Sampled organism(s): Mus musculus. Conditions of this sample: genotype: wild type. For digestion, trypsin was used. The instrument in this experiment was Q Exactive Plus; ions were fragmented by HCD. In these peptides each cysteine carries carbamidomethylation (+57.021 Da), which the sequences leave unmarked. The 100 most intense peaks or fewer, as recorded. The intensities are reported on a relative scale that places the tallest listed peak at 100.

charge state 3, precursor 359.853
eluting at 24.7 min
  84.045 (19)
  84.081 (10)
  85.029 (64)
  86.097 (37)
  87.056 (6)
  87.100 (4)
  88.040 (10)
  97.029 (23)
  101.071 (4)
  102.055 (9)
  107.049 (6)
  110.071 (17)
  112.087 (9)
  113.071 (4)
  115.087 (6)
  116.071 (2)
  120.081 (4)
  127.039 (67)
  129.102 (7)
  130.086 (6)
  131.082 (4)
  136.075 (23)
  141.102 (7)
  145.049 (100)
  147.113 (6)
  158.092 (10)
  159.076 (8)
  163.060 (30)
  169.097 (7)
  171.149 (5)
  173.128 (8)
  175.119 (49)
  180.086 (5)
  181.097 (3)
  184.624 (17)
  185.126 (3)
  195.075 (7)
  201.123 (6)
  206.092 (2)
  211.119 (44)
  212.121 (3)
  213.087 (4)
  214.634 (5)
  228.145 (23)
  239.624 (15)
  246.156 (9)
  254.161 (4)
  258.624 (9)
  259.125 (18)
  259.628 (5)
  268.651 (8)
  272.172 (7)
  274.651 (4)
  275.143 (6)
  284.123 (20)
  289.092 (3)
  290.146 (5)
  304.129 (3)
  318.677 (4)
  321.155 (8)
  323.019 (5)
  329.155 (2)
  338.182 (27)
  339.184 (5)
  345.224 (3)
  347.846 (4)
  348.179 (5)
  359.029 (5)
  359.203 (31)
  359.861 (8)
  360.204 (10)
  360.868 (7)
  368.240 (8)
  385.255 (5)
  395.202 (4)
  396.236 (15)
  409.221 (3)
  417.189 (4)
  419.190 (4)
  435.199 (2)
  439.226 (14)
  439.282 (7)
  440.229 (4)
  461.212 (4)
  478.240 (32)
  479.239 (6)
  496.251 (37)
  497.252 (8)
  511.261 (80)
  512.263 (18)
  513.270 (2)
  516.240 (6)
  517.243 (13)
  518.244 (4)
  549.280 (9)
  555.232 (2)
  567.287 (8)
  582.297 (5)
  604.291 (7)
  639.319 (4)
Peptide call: ARPADAGTYR
Confidence: 99%
Mods: none
Elemental formula: C45H72N16O15
Monoisotopic mass: 1076.5363 Da
Intensity explained: 40%
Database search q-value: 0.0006
Protein match: Immunoglobulin superfamily member 8 (Igsf8, Q8R366)
Position in protein: 394-403
Protein's organism: Mus musculus
Observed mass: 1076.537 Da
Peptide ends: one end was not made by the enzyme
What each peak is:
m/z 175.12: y1
m/z 338.18: y2
m/z 439.23: y3
m/z 496.25: y4
m/z 567.29: y5
m/z 228.15: b2
m/z 396.24: b4
m/z 511.26: b5
m/z 582.30: b6
m/z 639.32: b7
m/z 158.09: y1-NH3
m/z 321.16: y2-NH3
m/z 478.24: y4-H2O
m/z 239.62: y4-H2O 2+
m/z 549.28: y5-H2O
m/z 275.14: y5-H2O 2+
m/z 417.19: y8-NH3 2+
m/z 211.12: b2-NH3
m/z 368.24: a4
m/z 284.12: int PAD
m/z 88.04: Imm-D
m/z 112.09: Imm-R-NH3
m/z 136.08: Imm-Y
m/z 212.12: b2-NH3 M+1
m/z 339.18: y2 M+1
m/z 440.23: y3 M+1
m/z 497.25: y4 M+1
m/z 512.26: b5 M+1
m/z 513.27: b5 M+2